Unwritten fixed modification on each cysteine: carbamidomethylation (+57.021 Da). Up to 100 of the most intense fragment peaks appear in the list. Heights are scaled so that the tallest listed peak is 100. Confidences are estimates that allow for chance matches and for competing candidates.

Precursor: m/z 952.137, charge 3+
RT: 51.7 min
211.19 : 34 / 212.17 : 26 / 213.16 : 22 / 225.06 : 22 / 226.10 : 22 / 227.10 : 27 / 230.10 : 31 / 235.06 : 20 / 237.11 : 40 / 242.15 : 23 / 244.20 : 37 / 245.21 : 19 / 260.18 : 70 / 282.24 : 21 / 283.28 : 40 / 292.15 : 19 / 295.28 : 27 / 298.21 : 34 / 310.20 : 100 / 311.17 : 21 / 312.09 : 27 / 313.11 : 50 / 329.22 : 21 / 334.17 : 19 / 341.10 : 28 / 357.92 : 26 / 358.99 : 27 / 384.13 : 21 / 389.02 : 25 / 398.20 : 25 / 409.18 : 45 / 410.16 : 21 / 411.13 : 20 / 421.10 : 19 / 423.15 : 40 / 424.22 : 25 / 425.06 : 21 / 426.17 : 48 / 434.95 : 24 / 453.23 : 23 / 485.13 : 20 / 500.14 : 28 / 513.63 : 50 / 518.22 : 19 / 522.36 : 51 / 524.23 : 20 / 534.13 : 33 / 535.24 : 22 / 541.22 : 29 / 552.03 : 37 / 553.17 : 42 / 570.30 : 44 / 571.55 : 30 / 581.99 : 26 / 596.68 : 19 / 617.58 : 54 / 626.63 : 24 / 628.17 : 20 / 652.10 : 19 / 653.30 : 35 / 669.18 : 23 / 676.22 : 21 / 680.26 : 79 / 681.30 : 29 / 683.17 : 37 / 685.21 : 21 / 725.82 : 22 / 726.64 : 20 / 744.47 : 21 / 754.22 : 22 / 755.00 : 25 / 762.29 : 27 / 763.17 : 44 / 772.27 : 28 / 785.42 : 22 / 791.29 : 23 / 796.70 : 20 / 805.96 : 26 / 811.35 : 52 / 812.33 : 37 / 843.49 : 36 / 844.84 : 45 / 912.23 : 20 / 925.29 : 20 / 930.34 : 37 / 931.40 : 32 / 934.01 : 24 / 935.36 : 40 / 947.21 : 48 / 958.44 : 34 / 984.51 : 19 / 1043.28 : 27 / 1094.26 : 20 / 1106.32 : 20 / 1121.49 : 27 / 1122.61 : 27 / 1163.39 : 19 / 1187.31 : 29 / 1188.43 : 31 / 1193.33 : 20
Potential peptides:
  HVDTVQYSLGSGSPLAGGDSN(deam)GALFYIK 90%
Formula: C127H192N32O43; Share of listed intensity explained: 23%; Protein: Swarming motility protein SwrC (swrC, O31501); Position in protein: 624-651
Marked peaks:
* 227.10 = b4++
* 237.11 = b2
* 242.15 = y2-H2O
* 260.18 = y2
* 334.17 = b3-H2O
* 423.15 = y3
* 453.23 = b4
* 522.36 = b9++
* 570.30 = y4
* 680.26 = b6
* 681.30 = b6 iso1
* 683.17 = y5
* 754.22 = y6
* 762.29 = y15++ or b15-H2O++
* 805.96 = y16++
* 811.35 = y7
* 843.49 = b7
* 930.34 = b8

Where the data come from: The sample derives from Bacillus subtilis subsp. subtilis NCIB 3610 = ATCC 6051 = DSM 10. Experimental condition: strain: NCIB 3610; material: pellicle biofilm cells; time: 28 h. Proteolysis was carried out with trypsin. Fragmentation by HCD. MS2 resolution: low (0.5 m/z tolerance).